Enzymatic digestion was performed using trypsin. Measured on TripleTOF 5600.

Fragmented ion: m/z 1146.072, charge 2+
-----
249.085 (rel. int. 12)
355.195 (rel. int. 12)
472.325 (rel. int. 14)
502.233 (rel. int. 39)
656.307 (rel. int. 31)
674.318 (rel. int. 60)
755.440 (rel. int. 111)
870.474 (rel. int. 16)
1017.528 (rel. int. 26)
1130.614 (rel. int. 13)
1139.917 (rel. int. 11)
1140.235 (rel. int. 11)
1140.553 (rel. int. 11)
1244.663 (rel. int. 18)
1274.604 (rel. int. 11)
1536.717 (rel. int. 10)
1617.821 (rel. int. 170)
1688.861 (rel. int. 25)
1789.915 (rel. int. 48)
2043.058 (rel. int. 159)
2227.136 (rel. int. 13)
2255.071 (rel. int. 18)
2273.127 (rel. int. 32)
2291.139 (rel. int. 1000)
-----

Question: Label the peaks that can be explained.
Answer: 472.325 = y4 | 755.440 = y7 | 870.474 = y8 | 1017.528 = y9 | 1130.614 = y10 | 1244.663 = y11 | 1617.821 = y14 | 1688.861 = y15 | 1789.915 = y16 | 2043.058 = y19 | 249.085 = b2 | 502.233 = b5 | 674.318 = b7 | 1274.604 = b12 | 1536.717 = b14 | 656.307 = b7-H2O | 2291.139 = p | 355.195 = int(PGVT)

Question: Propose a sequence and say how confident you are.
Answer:
1. TM(ox)PGVTAPFENIFDPADLLAR - 99%

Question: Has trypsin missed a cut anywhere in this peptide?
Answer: Missed sites: 0.

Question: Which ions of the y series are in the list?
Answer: y4, y7, y8, y9, y10, y11, y14, y15, y16 and y19.